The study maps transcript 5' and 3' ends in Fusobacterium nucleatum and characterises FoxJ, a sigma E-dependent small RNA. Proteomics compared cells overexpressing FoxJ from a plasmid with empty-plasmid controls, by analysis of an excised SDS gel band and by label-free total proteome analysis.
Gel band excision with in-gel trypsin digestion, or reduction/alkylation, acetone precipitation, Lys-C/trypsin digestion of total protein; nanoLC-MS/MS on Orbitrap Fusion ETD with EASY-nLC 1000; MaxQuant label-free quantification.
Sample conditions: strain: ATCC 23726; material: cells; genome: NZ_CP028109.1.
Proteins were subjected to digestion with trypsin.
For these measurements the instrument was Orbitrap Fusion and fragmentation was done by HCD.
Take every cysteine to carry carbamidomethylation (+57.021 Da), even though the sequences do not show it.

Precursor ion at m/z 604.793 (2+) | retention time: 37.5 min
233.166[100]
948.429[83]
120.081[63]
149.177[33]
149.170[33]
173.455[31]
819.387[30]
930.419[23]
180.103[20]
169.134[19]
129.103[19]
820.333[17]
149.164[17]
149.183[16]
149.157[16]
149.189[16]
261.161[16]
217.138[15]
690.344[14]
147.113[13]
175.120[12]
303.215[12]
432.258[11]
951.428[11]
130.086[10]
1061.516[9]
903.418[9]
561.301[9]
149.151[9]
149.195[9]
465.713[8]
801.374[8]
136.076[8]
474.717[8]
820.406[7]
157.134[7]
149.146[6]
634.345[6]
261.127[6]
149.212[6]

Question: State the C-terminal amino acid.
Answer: Lysine (K).

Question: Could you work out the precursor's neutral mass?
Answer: 1207.571 Da, i.e. (m/z − 1.00728) × 2.

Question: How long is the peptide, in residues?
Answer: Peptide length = 9 residues.

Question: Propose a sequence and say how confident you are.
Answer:
- FIEEEEERK (firm, 99%)

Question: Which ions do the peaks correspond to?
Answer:
120.08	imm(F)
129.10	y(1)-H2O
130.09	y(1)-NH3
147.11	y(1)
233.17	a(2)
261.16	b(2)
303.22	y(2)
432.26	y(3)
465.71	y(7)-H2O^2
474.72	y(7)^2
561.30	y(4)
690.34	y(5)
801.37	y(6)-H2O
819.39	y(6)
930.42	y(7)-H2O
948.43	y(7)
1061.52	y(8)

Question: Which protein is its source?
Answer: Phosphoheptose isomerase (gmhA, Q8R6A2), residues 17 to 25.